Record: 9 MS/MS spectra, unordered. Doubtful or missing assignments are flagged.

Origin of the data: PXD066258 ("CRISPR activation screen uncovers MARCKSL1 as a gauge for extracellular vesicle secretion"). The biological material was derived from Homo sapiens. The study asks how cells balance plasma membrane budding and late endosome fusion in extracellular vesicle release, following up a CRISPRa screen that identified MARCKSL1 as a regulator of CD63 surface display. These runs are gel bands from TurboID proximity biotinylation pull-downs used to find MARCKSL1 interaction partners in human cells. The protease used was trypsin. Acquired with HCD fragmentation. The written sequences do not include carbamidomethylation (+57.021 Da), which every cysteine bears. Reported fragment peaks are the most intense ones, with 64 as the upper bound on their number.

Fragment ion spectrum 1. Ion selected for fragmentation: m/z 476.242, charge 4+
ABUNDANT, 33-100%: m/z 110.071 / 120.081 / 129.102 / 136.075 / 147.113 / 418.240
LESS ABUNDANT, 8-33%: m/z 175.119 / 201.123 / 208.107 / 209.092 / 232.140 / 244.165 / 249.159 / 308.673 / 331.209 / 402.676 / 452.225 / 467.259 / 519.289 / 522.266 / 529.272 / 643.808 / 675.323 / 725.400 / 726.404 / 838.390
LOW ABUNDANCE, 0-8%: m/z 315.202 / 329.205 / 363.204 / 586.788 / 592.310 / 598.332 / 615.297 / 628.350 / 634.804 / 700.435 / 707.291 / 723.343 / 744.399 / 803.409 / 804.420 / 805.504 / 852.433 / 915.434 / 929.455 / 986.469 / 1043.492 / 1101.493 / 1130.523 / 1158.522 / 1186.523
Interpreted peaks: y1 +R = 175.119, y2 +G = 232.140, y3 +V = 331.209, y4 +S = 418.240, y5 +T = 519.289, y6^2+ +P = 308.673, b9^2+ = 522.266, b10^2+ +E = 586.788, b11^2+ +G = 615.297, b12^2+ +G = 643.808, y6-H2O = 598.332, b12-H2O^2+ = 634.804, a3 = 315.202, immonium F = 120.081
Potential peptides:
#1 KDVGRPNFEEGGPTSVGR - 0.99
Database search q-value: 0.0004 | Observed mass: 1900.939 Da

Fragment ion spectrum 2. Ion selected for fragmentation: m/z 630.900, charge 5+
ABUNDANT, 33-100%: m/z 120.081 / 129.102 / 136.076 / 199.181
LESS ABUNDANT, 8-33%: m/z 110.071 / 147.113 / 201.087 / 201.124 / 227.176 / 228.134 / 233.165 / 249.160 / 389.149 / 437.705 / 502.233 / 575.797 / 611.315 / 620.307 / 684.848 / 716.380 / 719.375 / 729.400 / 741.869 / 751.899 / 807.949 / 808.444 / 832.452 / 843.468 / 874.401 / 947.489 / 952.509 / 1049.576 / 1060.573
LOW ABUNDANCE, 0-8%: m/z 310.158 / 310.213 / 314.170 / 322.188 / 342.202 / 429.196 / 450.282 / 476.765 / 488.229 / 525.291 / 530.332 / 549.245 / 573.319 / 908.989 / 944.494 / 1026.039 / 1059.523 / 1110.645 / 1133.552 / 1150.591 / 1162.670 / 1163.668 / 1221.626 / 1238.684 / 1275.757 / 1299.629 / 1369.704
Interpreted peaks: y2 +FR = 322.188, y3 +K = 450.282, y9 = 1150.591, y9^2+ = 575.797, y10 +A = 1221.626, y10^2+ = 611.315, y11^2+ +F = 684.848, y12^2+ +N = 741.869, y16^2+ = 947.489, b10^2+ = 549.245, y9-NH3 = 1133.552, immonium H = 110.071, immonium F = 120.081, immonium Y = 136.076
Potential peptides:
#1 GYFHTFAGDTCQVALNFANEEEAKKFR - 0.90
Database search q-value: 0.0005 | Observed mass: 3149.464 Da

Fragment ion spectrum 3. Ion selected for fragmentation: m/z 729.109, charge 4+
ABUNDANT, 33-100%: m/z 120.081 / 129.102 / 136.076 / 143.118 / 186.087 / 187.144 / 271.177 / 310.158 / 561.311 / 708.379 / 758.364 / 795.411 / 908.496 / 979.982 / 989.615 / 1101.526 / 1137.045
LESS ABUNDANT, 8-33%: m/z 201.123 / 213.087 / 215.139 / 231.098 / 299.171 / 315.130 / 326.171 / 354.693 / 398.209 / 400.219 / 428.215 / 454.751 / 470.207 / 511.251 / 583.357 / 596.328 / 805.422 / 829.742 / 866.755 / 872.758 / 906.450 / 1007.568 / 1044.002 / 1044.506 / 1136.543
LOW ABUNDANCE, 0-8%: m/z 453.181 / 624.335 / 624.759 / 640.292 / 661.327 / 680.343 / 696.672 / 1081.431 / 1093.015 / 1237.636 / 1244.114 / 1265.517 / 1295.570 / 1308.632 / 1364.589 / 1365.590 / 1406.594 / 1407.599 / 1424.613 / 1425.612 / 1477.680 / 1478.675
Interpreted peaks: y5 = 561.311, y6 +F = 708.379, y6^2+ = 354.693, y7 +S = 795.411, y7^2+ = 398.209, y8 +I = 908.496, y8^2+ = 454.751, y9 +V = 1007.568, y11^2+ +PS = 596.328, y18^2+ = 1044.002, y20^2+ +AN = 1136.543, b3 +AGG = 186.087, b4 +I = 299.171, b5 +E = 428.215, b6-H2O = 511.251, b7-H2O = 624.335, a4 = 271.177, a5 = 400.219, int(ANE) = 315.130, immonium F = 120.081
Potential peptides:
#1 AGGIETIANEFSDRCTPSVISFGSKNR - 0.90
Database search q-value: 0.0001 | Observed mass: 2912.407 Da

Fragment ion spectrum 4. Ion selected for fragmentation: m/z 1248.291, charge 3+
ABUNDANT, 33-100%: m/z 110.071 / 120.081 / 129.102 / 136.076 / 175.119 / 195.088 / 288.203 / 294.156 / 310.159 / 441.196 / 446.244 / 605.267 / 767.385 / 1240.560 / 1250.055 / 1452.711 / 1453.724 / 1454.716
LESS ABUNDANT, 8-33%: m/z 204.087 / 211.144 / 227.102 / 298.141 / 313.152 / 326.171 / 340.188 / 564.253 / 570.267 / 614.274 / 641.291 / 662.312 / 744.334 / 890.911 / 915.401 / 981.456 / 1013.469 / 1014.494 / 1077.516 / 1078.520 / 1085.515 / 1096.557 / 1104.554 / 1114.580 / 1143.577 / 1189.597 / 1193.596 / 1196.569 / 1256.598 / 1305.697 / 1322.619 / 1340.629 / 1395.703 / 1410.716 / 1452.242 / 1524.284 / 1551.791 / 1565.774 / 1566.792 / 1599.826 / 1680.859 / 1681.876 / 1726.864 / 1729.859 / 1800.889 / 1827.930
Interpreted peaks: y1 +R = 175.119, y2 +L = 288.203, y11 = 1256.598, y13 +PV = 1452.711, b2 +GH = 195.088, b3 +V = 294.156, b5 +FE = 570.267, b9 = 1013.469, immonium H = 110.071, immonium F = 120.081, immonium Y = 136.076, y13 iso1 = 1453.724, y13 iso2 = 1454.716
Potential peptides:
#1 GHVFEESQVAGTPMFVVKAYLPVNESFGFTADLR - 0.90
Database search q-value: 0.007 | Observed mass: 3741.851 Da

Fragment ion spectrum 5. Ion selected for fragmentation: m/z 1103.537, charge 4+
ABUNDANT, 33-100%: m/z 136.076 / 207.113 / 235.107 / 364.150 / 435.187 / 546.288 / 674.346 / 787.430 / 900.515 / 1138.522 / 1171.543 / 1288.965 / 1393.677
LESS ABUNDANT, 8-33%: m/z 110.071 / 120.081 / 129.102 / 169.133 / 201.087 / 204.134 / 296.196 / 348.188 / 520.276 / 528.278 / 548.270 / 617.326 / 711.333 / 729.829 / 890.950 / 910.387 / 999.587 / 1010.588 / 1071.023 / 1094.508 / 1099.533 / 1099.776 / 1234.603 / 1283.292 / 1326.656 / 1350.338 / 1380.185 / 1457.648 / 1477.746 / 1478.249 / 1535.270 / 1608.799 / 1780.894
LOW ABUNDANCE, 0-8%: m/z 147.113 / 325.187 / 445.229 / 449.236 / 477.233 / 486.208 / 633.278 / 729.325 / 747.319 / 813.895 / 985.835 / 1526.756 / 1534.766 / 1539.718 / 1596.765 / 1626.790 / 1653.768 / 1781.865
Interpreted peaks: y1 +K = 147.113, y2 +G = 204.134, y4 +GS = 348.188, y5 +T = 449.236, y6 +P = 546.288, y7 +A = 617.326, y8 +G = 674.346, y9 +L = 787.430, y10 +L = 900.515, y11 +V = 999.587, y16 = 1626.790, y16^2+ = 813.895, y20^2+ = 1071.023, y27^2+ = 1477.746, y28^2+ +N = 1534.766, b2 +AY = 235.107, b3 +E = 364.150, b4 +A = 435.187, b5 +L = 548.270, b6 +Y = 711.333, b12 = 1457.648, b12^2+ = 729.325, b14 +PV = 1653.768, y1-H2O = 129.102, y6-H2O = 528.278, a2 = 207.113, a5 = 520.276, int(EA) = 201.087, int(PVQ) = 325.187, int(YEAL) = 477.233, int(NFSH) = 486.208, immonium H = 110.071, immonium F = 120.081, immonium Y = 136.076, b12^2+ iso1 = 729.829, y27^2+ iso1 = 1478.249, y28^2+ iso1 = 1535.270
Potential peptides:
#1 AYEALYNFSHFNPVQTQIFHTLYHTDCNVLLGAPTGSGK - 0.99
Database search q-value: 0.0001 | Observed mass: 4410.119 Da

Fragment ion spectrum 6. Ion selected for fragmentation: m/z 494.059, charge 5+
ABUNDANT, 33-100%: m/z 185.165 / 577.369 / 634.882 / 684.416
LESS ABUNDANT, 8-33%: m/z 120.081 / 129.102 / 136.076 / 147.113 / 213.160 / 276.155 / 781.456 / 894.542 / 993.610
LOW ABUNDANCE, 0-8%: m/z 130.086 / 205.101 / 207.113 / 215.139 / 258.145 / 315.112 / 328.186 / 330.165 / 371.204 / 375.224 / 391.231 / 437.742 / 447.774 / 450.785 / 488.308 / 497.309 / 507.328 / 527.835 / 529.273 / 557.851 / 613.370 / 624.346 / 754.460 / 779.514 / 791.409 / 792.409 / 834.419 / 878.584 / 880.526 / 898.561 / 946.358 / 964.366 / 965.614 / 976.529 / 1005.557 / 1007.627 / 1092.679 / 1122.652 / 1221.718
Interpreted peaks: y1 +K = 147.113, y8^2+ = 450.785, y9^2+ +L = 507.328, y10^2+ +T = 557.851, b9 = 964.366, y1-H2O = 129.102, y1-NH3 = 130.086, y11-NH3^2+ = 613.370, b9-H2O = 946.358, immonium F = 120.081
Potential peptides:
#1 M[Oxidation]SSHTETSSFLQTLTGRLPTKK - 0.60
Observed mass: 2465.259 Da

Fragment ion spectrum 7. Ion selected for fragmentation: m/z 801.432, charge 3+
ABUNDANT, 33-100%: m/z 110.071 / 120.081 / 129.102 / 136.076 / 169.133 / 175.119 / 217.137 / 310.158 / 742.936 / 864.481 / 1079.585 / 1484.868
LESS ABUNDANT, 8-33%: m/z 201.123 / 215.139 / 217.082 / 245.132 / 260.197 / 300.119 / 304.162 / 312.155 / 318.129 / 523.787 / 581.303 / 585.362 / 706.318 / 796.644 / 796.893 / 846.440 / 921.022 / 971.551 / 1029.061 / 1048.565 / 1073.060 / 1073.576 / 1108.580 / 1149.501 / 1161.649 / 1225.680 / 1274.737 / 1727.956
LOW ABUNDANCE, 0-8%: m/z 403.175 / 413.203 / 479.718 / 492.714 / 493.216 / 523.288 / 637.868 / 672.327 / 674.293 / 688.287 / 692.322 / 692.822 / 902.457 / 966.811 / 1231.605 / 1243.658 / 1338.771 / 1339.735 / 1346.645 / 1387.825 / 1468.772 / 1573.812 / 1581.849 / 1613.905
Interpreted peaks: y2 +IK = 260.197, y5 +PVE = 585.362, y8 +CRF = 1048.565, y9 +L = 1161.649, y10 +L = 1274.737, y10^2+ = 637.868, y11 +I = 1387.825, y12 +P = 1484.868, y12^2+ = 742.936, y13 +E = 1613.905, y14 +N = 1727.956, y14^2+ = 864.481, y15^2+ +I = 921.022, y16^2+ +T = 971.551, y17^2+ +D = 1029.061, y18^2+ +T = 1079.585, b2 +LM = 245.132, y1-H2O = 129.102, a2 = 217.137, int(TDT-H2O) = 300.119, int(TDT) = 318.129, immonium F = 120.081
Potential peptides:
#1 LMTDTINEPILLCRFPVEIK - 0.99
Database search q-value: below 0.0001 | Observed mass: 2401.274 Da

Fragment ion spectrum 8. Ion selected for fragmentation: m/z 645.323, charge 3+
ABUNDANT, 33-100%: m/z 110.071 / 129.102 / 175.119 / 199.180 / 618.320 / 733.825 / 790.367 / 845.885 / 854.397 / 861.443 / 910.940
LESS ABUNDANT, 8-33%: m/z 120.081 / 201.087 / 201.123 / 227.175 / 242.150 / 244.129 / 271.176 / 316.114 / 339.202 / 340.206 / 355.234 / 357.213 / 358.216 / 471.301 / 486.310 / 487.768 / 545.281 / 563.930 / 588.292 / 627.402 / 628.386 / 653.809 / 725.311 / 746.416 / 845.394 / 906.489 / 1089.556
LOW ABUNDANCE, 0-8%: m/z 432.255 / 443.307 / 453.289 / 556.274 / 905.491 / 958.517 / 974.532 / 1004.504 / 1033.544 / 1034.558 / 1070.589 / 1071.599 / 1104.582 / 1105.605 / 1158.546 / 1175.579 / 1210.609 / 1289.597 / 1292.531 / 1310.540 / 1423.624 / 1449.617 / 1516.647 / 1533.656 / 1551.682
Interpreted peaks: y1 +R = 175.119, y7 = 1004.504, y9 +GN = 1175.579, y9^2+ = 588.292, y10^2+ +M = 653.809, y11^2+ +C = 733.825, y12^2+ +L = 790.367, y13^2+ +Q = 854.397, y14^2+ +L = 910.940, b2 +IL = 227.175, b3 +Q = 355.234, y9-NH3 = 1158.546, y10-NH3 = 1289.597, y11-NH3 = 1449.617, y11-NH3^2+ = 725.311, y13-H2O^2+ = 845.394, y13-NH3^2+ = 845.885, a2 = 199.180, int(LQ) = 242.150, immonium H = 110.071
Potential peptides:
#1 ILQLCMGNHELYMRR - 0.99
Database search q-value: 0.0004 | Observed mass: 1932.947 Da

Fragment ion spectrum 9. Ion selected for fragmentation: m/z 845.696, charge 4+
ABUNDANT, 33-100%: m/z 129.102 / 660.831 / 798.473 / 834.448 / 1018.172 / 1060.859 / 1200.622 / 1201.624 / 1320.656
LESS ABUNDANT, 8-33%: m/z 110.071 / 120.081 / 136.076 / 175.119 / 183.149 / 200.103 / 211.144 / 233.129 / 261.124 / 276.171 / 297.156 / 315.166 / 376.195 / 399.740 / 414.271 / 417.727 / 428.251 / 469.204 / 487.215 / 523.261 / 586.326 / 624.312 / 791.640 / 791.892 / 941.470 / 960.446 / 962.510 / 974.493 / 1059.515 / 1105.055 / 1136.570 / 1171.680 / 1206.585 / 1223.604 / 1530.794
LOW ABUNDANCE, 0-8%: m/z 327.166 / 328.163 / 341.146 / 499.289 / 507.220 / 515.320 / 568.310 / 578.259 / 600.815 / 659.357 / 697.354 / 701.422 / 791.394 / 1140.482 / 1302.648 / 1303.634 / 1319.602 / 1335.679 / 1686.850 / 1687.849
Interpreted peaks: y4 = 414.271, y5 +T = 515.320, y7 +SV = 701.422, y8 +P = 798.473, y8^2+ = 399.740, y11 +PYL = 1171.680, b6 = 659.357, b20^2+ = 1105.055, y1-H2O = 129.102, immonium Y = 136.076
Potential peptides:
#1 KM[Oxidation]AAQIIGNMYSLTDQKDLAPYLPSVTPGLK - 0.55
Observed mass: 3378.755 Da